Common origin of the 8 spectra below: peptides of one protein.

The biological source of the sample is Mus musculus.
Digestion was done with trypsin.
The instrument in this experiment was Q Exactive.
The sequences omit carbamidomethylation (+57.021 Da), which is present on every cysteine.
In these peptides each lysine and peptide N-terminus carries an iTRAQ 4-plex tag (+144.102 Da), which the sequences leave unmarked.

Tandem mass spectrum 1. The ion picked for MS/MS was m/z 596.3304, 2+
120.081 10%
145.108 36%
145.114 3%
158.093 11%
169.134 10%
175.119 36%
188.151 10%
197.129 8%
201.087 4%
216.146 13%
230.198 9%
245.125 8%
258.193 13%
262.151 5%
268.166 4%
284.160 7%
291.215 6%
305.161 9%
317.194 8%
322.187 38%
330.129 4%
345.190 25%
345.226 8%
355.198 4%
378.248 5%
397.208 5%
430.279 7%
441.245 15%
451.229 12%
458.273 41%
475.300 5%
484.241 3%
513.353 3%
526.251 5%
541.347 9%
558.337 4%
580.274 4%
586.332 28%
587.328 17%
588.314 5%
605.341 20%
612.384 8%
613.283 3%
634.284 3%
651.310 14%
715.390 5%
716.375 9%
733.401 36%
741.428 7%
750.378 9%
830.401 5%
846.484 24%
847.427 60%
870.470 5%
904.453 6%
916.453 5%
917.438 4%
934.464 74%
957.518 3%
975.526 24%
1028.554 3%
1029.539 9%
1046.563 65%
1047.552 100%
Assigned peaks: 120.081 (imm F) | 145.108 (intact tag) | 158.093 (y1-17) | 175.119 (y1) | 230.198 (a1) | 258.193 (b1) | 268.166 (internal PVA) | 284.160 (internal SPV) | 305.161 (y2-17) | 322.187 (y2) | 330.129 (internal AEE) | 345.226 (b2) | 355.198 (internal SPVA) | 397.208 (internal PVAE) | 451.229 (y3) | 513.353 (a4) | 526.251 (internal PVAEE) | 541.347 (b4) | 580.274 (y4) | 587.328 (p-18^2) | 612.384 (b5) | 634.284 (y5-17) | 651.310 (y5) | 741.428 (b6) | 750.378 (y6) | 830.401 (y7-17) | 847.427 (y7) | 870.470 (b7) | 916.453 (y8-18) | 917.438 (y8-17) | 934.464 (y8)
Call: LSPVAEEFR
Confidence: 99%

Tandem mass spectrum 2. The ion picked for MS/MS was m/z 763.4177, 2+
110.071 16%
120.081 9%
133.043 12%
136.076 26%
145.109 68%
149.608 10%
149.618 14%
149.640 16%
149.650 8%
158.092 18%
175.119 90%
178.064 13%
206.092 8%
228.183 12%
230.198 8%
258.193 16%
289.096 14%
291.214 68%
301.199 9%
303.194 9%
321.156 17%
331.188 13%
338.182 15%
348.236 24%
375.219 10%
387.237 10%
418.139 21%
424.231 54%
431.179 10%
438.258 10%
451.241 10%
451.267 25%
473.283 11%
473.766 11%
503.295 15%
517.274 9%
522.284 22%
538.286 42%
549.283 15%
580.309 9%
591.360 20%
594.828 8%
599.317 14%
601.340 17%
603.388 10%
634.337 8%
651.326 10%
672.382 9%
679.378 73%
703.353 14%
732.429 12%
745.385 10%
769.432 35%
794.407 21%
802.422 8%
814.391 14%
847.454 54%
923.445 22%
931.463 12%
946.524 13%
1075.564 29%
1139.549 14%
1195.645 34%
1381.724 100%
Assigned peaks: 136.076 (imm Y) | 145.109 (intact tag) | 158.092 (y1-17) | 175.119 (y1) | 303.194 (a1) | 321.156 (y2-17) | 331.188 (b1) | 338.182 (y2) | 424.231 (b4^2) | 451.267 (y3) | 473.766 (b5^2) | 517.274 (internal KED) | 538.286 (b6^2) | 580.309 (y4) | 594.828 (b7^2) | 603.388 (b2) | 679.378 (y5) | 732.429 (b3) | 794.407 (y6) | 847.454 (b4) | 923.445 (y7) | 946.524 (b5) | 1075.564 (b6) | 1195.645 (y8)
Call: WKEDVELYR
Confidence: 99%

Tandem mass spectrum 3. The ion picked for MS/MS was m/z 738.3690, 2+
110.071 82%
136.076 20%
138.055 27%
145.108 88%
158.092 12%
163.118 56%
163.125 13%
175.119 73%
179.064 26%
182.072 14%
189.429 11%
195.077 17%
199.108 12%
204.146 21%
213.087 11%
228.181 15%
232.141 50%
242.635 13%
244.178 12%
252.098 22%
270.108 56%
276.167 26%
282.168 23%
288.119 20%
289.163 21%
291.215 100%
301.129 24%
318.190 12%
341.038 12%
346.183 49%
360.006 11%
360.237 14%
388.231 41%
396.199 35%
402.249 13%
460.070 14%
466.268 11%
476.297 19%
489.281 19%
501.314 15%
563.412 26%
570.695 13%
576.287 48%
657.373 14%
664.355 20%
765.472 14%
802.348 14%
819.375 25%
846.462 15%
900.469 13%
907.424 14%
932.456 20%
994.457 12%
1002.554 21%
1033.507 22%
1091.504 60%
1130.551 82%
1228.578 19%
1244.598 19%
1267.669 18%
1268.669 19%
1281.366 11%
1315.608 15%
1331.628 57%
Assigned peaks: 110.071 (imm H) | 136.076 (imm Y) | 145.108 (intact tag) | 158.092 (y1-17) | 175.119 (y1) | 204.146 (a1) | 232.141 (b1) | 276.167 (y2) | 318.190 (a2) | 346.183 (b2) | 396.199 (y3-17) | 576.287 (y4) | 657.373 (b5) | 802.348 (y6-17) | 819.375 (y6) | 932.456 (y7) | 1033.507 (y8) | 1130.551 (y9) | 1244.598 (y10)
Call: SNPTLNEYHTR
Confidence: 99%

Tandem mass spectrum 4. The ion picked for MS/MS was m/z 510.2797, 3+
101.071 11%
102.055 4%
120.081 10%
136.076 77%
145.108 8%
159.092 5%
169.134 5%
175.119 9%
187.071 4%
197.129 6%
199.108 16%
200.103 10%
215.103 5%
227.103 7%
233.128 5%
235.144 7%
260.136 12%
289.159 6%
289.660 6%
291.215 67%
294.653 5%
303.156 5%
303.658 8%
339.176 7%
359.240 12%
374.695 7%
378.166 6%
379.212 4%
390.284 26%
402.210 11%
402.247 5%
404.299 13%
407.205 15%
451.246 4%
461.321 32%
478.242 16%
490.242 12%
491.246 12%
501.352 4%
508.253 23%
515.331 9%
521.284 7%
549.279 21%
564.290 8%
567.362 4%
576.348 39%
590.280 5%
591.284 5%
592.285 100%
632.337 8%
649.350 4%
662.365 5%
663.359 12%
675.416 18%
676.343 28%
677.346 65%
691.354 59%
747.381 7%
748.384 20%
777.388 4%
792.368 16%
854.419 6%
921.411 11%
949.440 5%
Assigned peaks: 120.081 (imm F) | 136.076 (imm Y) | 145.108 (intact tag) | 187.071 (internal DA) | 215.103 (internal VD) | 260.136 (b1) | 291.215 (y1) | 378.166 (internal YVD) | 379.212 (a2) | 390.284 (y2) | 407.205 (b2) | 461.321 (y3) | 478.242 (b3) | 564.290 (a4) | 576.348 (y4) | 592.285 (b4) | 663.359 (a5) | 675.416 (y5) | 691.354 (b5) | 854.419 (b6)
Call: DFANVYVDAVK
Confidence: 99%

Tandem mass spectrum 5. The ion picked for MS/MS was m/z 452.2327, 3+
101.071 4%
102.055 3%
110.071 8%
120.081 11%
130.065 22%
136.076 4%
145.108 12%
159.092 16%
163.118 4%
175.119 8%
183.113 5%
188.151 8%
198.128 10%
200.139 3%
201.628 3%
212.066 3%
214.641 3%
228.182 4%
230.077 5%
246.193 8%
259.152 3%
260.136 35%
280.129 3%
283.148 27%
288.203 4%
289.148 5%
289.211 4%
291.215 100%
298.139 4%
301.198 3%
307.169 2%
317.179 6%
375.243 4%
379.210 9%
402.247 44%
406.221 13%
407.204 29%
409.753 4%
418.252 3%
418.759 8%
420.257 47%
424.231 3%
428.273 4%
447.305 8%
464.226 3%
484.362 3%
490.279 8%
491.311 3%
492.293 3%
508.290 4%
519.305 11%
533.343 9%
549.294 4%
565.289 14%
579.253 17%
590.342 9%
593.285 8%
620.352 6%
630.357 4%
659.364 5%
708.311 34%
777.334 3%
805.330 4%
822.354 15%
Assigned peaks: 102.055 (imm E) | 120.081 (imm F) | 145.108 (intact tag) | 159.092 (imm W) | 201.628 (y2-18^2) | 230.077 (internal DN) | 260.136 (b1) | 291.215 (y1) | 379.210 (a2) | 402.247 (y2-18) | 407.204 (b2) | 420.257 (y2) | 533.343 (y3) | 565.289 (a3) | 593.285 (b3) | 630.357 (y4-17) | 708.311 (b4) | 805.330 (b5-17) | 822.354 (b5)
Call: DFWDNLEK
Confidence: 99%

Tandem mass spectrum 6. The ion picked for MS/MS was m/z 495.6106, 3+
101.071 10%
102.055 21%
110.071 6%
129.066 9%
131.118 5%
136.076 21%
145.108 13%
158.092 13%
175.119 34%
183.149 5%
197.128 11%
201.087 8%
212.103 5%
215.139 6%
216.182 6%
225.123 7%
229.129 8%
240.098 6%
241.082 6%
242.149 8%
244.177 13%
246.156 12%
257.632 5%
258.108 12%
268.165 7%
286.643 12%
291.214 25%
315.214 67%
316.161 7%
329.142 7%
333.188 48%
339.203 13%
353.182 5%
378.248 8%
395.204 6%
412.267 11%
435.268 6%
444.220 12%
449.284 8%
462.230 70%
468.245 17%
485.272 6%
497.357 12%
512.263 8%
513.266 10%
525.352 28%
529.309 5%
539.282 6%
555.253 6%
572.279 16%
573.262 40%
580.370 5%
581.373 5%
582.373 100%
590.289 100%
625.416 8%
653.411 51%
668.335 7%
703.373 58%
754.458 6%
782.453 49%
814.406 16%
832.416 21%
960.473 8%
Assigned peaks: 101.071 (imm Q) | 102.055 (imm E) | 129.066 (internal GA) | 145.108 (intact tag) | 158.092 (y1-17) | 175.119 (y1) | 201.087 (internal AE) | 216.182 (a1) | 229.129 (y2-17) | 240.098 (internal QE-18) | 242.149 (internal LQ) | 244.177 (b1) | 246.156 (y2) | 258.108 (internal QE) | 268.165 (internal PLG) | 286.643 (y5-18^2) | 315.214 (b2) | 316.161 (y3-17) | 333.188 (y3) | 339.203 (internal APLG) | 412.267 (b3) | 444.220 (y4-18) | 462.230 (y4) | 468.245 (internal PLGAE) | 497.357 (a4) | 525.352 (b4) | 572.279 (y5-18) | 573.262 (y5-17) | 582.373 (b5) | 590.289 (y5) | 625.416 (a6) | 653.411 (b6) | 703.373 (y6) | 754.458 (a7) | 782.453 (b7) | 814.406 (y7-18) | 832.416 (y7) | 960.473 (y9)
Call: VAPLGAELQESAR
Confidence: 99%

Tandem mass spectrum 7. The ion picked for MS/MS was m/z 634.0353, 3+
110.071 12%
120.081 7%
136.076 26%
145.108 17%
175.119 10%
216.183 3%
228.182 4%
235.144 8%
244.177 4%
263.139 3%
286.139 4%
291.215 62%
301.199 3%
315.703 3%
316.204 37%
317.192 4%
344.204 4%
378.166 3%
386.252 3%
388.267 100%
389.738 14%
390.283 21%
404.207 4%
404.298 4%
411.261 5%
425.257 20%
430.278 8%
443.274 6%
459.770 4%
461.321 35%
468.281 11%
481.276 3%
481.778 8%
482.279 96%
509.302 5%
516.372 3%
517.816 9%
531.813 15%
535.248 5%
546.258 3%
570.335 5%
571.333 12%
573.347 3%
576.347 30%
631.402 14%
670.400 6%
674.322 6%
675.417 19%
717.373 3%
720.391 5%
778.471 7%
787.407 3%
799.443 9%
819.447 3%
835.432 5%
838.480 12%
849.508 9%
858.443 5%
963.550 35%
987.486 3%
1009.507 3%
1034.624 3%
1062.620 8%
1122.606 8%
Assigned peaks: 120.081 (imm F) | 136.076 (imm Y) | 145.108 (intact tag) | 216.183 (a1) | 235.144 (internal VY-28) | 244.177 (b1) | 263.139 (internal VY) | 286.139 (internal VDA) | 291.215 (y1) | 316.204 (b3^2) | 378.166 (internal YVD) | 389.738 (b4^2) | 390.283 (y2) | 425.257 (b5^2) | 461.321 (y3) | 482.279 (b6^2) | 516.372 (b2) | 531.813 (b7^2) | 576.347 (y4) | 631.402 (b3) | 675.417 (y5) | 720.391 (b10^2) | 778.471 (b4) | 838.480 (y6) | 849.508 (b5) | 963.550 (b6) | 1034.624 (a7) | 1062.620 (b7)
Call: VKDFANVYVDAVK
Confidence: 99%

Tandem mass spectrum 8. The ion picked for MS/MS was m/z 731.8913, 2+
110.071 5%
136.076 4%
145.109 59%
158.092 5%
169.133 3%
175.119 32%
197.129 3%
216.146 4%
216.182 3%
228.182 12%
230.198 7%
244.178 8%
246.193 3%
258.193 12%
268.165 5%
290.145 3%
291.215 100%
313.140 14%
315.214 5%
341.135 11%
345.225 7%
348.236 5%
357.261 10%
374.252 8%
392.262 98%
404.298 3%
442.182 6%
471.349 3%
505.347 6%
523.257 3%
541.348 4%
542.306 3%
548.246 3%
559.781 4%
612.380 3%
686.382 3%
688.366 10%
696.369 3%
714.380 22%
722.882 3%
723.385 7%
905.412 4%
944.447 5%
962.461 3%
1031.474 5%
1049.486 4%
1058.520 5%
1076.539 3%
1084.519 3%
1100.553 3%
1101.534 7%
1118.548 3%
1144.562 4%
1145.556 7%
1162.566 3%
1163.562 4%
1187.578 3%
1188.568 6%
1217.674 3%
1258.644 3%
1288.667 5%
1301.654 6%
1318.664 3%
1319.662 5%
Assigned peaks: 145.109 (intact tag) | 158.092 (y1-17) | 175.119 (y1) | 230.198 (a1) | 258.193 (b1) | 290.145 (y2) | 345.225 (b2) | 541.348 (b4) | 559.781 (y9^2) | 612.380 (b5) | 722.882 (p-18^2) | 723.385 (p-17^2) | 905.412 (y7-17) | 1100.553 (y9-18) | 1101.534 (y9-17) | 1118.548 (y9) | 1187.578 (y10-18) | 1188.568 (y10-17) | 1288.667 (b10)
Call: LSPVAEEFRDR
Confidence: 99%

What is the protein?
Apolipoprotein A-I (Apoa1, Q00623).

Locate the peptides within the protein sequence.
VKDFANVYVDAVK (34-46), DFANVYVDAVK (36-46), DFWDNLEK (93-100), WKEDVELYR (131-139), VAPLGAELQESAR (142-154), LSPVAEEFR (164-172), LSPVAEEFRDR (164-174), SNPTLNEYHTR (206-216).

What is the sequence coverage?
covered=65; length=264 residues; coverage=25%